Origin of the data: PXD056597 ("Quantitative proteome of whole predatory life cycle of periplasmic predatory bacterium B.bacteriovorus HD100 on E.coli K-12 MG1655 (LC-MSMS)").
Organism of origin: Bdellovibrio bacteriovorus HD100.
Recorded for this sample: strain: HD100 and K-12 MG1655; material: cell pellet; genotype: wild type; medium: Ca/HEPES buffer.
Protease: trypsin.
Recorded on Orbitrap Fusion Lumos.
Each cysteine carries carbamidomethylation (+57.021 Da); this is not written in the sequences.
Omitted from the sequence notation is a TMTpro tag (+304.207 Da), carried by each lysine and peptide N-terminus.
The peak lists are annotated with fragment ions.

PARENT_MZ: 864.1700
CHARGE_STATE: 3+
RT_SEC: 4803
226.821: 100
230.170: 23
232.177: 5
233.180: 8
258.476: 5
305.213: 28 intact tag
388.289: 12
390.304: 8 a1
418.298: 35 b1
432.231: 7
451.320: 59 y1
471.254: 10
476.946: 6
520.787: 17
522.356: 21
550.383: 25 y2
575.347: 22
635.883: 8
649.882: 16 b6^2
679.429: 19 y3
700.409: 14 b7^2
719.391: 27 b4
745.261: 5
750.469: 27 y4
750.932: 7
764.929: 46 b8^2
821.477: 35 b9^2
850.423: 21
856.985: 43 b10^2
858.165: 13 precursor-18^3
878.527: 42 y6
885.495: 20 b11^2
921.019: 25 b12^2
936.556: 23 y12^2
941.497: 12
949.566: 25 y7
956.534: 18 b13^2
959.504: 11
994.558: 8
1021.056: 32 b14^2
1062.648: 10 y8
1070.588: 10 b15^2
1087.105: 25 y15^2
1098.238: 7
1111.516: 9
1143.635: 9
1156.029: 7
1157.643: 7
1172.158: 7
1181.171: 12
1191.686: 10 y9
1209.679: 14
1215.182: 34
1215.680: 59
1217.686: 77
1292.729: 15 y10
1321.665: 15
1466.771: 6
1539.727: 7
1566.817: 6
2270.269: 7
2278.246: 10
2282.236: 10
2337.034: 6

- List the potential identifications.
  IGEDFKTELAGAAEVK (confidence 0.99)

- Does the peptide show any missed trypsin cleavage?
  Cleavage did not occur after K6; the total is 1.

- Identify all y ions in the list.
  y1, y2, y3, y4, y6, y7, y8, y9, y10, y12 and y15.

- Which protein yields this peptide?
  Adenylate cyclase (cyaA, Q6MNW4), residues 549 to 564.

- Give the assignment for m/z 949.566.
  m/z 949.566 corresponds to y7, i.e. the last 7 residues (AGAAEVK), charge 1+.